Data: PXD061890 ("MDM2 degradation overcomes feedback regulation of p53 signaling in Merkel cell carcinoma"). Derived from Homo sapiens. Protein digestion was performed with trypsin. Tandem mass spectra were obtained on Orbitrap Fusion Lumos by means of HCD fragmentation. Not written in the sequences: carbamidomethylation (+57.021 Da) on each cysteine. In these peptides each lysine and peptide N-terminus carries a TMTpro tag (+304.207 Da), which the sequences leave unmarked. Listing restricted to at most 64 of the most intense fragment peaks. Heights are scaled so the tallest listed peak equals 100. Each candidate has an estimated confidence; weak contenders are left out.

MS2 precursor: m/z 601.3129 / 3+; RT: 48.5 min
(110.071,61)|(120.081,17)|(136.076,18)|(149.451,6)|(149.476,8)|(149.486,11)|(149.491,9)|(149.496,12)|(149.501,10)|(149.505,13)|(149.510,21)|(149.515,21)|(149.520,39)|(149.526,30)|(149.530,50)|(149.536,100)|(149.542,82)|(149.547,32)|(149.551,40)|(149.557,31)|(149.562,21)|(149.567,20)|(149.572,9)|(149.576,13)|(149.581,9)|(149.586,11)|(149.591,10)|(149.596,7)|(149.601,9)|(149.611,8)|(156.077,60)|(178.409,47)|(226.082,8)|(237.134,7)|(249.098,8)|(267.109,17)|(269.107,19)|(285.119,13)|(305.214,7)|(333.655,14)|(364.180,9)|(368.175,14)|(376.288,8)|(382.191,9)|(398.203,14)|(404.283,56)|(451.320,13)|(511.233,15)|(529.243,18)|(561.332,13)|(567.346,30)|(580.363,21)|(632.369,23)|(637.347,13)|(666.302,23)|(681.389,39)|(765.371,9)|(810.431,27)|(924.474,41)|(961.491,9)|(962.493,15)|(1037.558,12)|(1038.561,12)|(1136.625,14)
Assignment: VYNENLVHMIEH - 99%
Mass error: +0.8 ppm | Intensity explained: 39% | Backbone bonds with an ion: 11 of 11 | Protein match: Pre-mRNA-splicing factor SPF27 (BCAS2, O75934) | Taxon: Homo sapiens | Specificity: one end was not made by the enzyme | Order not shown by the fragments: none
Ions assigned: 110.07 H immonium, 136.08 Y immonium, 156.08 y1, 267.11 y2-18, 285.12 y2, 305.21 cleaved tag, 333.66 y5^2, 368.18 internal VHM, 376.29 a1, 382.19 internal HMI, 398.20 y3, 404.28 b1, 511.23 y4-18, 529.24 y4, 567.35 b2, 637.35 b8^2, 666.30 y5, 681.39 b3, 765.37 y6, 810.43 b4, 924.47 b5, 1037.56 b6, 1038.56 b6 isotope, 1136.63 b7